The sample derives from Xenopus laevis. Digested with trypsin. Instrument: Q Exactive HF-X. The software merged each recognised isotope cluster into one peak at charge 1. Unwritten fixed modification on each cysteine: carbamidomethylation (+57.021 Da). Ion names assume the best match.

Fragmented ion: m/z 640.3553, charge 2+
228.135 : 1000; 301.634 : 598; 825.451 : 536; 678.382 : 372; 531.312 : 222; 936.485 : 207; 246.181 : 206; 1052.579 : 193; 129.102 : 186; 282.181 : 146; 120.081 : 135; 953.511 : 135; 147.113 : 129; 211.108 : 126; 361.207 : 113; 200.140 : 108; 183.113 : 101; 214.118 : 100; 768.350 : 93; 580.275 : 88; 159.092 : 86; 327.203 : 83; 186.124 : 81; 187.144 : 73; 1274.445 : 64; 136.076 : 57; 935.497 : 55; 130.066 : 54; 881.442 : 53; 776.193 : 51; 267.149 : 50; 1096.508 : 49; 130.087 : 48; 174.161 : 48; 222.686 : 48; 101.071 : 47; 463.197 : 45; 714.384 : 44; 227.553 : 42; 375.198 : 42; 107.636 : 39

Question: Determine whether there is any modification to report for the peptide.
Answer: No, none.

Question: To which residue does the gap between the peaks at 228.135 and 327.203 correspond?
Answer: The two peaks differ by 99.068; this matches valine (V), residue mass 99.068.

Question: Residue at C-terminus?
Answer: Lysine, written K.

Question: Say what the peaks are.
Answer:
101.071	immonium Q
120.081	immonium F
129.102	y1-18
130.087	y1-17
147.113	y1
186.124	internal NV-28
200.140	a2
211.108	b2-17
214.118	internal NV
228.135	b2
246.181	y2
327.203	b3
361.207	y3
531.312	y5
678.382	y6
825.451	y7
935.497	y8-18
936.485	y8-17
953.511	y8
1052.579	y9

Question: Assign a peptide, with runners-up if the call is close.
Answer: {"LNVQFFGLDVK": "99%"}

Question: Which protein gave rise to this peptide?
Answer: C-type lectin domain family 11 member A (clec11a.L, A0A1L8FNA5), residues 160 to 170.

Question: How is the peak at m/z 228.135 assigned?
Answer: The peak at m/z 228.135 is b2: the first 2 residues (LN), charge 1+.

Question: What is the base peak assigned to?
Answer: m/z 228.135 represents b2, namely the first 2 residues (LN), charge 1+.